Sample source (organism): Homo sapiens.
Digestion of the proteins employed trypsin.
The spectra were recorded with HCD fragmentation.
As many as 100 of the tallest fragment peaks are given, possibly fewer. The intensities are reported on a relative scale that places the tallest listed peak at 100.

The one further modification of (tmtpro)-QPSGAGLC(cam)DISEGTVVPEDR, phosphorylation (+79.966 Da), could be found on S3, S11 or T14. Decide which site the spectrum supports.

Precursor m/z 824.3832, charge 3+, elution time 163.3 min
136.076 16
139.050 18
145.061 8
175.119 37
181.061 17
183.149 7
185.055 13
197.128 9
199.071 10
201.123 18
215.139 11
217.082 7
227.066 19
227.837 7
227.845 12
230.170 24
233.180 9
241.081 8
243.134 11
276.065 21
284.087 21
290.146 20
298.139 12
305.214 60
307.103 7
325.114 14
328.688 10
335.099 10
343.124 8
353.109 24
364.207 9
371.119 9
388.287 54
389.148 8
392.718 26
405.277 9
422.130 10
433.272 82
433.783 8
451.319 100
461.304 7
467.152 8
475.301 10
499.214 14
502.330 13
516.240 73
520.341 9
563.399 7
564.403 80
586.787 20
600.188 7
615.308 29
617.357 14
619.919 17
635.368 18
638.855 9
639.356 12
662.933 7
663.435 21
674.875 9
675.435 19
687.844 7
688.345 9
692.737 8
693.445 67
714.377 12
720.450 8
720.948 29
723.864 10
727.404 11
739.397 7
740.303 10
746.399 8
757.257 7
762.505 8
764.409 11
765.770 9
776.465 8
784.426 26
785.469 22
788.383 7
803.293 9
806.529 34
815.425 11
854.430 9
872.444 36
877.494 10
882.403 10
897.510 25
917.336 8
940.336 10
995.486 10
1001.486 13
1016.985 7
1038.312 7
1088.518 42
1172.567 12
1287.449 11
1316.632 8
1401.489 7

Localization to S3 is in line with b_6 at 882.403, b_7 at 995.486 and y_10 at 1088.518; localization to S11 is not. A fit to y_8 at 872.444, y_9 at 1001.486 and y_10 at 1088.518 is obtained with S3 and not with T14. (tmtpro)-QPS(ph)GAGLC(cam)DISEGTVVPEDR, modified at S3.

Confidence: confident, 99%
Ions assigned:
175.119 y_1
290.146 y_2
305.214 whole tag
389.148 int(LC(cam)D)
405.277 a_1
433.272 b_1
499.214 y_4-NH3
502.330 a_2
516.240 y_4
615.308 y_5
714.377 y_6
727.404 b_5-H3PO4
784.426 b_6-H3PO4
815.425 y_7
854.430 y_8-H2O
872.444 y_8
882.403 b_6
897.510 b_7-H3PO4
995.486 b_7
1001.486 y_9
1088.518 y_10
1172.567 b_9-H3PO4
1316.632 y_12